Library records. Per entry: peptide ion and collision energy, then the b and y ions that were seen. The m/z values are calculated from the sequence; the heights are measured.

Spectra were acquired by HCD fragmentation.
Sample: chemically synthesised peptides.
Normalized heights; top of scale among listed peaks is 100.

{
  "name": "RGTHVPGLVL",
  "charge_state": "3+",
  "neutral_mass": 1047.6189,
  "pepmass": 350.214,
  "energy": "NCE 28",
  "peaks": [[132.102, 45, "y1"], [226.622, 6, "b4++"], [231.170, 3, "y2"], [276.156, 20, "b5++"], [315.178, 1, "b3"], [324.682, 5, "b6++"], [353.193, 100, "b7++"], [409.735, 18, "b8++"], [452.236, 30, "b4"], [459.269, 1, "b9++"], [498.329, 1, "y5"], [551.305, 90, "b5"], [705.379, 21, "b7"], [818.463, 18, "b8"]]
}

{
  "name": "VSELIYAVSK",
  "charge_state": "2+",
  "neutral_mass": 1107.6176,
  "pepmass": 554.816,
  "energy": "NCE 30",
  "peaks": [[147.113, 32, "y1"], [187.108, 100, "b2"], [234.145, 27, "y2"], [284.160, 9, "y5++"], [316.150, 26, "b3"], [333.213, 11, "y3"], [340.703, 3, "y6++"], [404.250, 22, "y4"], [429.234, 16, "b4"], [505.282, 4, "y9++"], [567.314, 83, "y5"], [680.398, 66, "y6"], [776.419, 12, "b7"], [793.482, 47, "y7"], [922.524, 56, "y8"], [1009.556, 56, "y9"]]
}

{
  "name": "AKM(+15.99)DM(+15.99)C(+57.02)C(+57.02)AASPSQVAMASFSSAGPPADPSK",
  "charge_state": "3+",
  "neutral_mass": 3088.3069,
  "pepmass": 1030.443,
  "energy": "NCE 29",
  "peaks": [[147.113, 9, "y1"], [234.145, 7, "y2"], [331.198, 73, "y3"], [446.225, 23, "y4"], [462.202, 8, "b4"], [614.314, 20, "y6"], [711.367, 100, "y7"], [735.778, 14, "b13++"], [768.389, 92, "y8"], [785.312, 25, "b14++"], [820.830, 25, "b15++"], [839.426, 31, "y9"], [921.869, 7, "b17++"], [926.458, 42, "y10"], [1000.336, 9, "b8"], [1013.490, 71, "y11"], [1071.373, 26, "b9"], [1158.405, 47, "b10"], [1247.590, 45, "y13"], [1318.627, 30, "y14"], [1449.668, 22, "y15"], [1470.548, 11, "b13"], [1520.705, 18, "y16"]]
}